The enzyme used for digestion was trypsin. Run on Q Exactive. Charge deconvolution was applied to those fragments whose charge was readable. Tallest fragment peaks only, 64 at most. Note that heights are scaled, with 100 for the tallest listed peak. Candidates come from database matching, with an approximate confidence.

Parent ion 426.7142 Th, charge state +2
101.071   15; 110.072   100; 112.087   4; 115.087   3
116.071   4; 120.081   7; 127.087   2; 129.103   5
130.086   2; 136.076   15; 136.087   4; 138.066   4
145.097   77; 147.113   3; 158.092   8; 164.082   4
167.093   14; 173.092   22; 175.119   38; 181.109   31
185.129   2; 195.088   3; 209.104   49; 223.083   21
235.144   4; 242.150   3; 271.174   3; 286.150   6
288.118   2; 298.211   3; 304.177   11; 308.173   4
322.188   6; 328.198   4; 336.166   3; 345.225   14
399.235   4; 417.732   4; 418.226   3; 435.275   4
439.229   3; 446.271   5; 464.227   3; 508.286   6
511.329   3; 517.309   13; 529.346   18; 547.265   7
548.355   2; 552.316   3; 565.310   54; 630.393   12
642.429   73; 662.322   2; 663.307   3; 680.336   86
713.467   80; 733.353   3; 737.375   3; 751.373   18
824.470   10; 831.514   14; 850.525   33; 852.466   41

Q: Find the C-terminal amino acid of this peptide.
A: It is arginine (R).

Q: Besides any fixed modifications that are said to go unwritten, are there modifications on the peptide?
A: No, nothing to report.

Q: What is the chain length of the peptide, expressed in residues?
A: Number of residues: 8.

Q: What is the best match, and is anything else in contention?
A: TADGYGLR (99%)

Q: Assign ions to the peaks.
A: y6 (680.336), a2 (145.097), y5 (565.310), y1 (175.119), b2 (173.092), y7 (751.373), immonium Y (136.076), y3 (345.225), y1-NH3 (158.092), y4 (508.286), immonium R-NH3 (112.087), y3-NH3 (328.198), y2-NH3 (271.174), y6-NH3 (663.307), b3 (288.118), y6-H2O (662.322)

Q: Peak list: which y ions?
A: y1, y3, y4, y5, y6 and y7.

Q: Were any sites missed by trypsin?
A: It has none.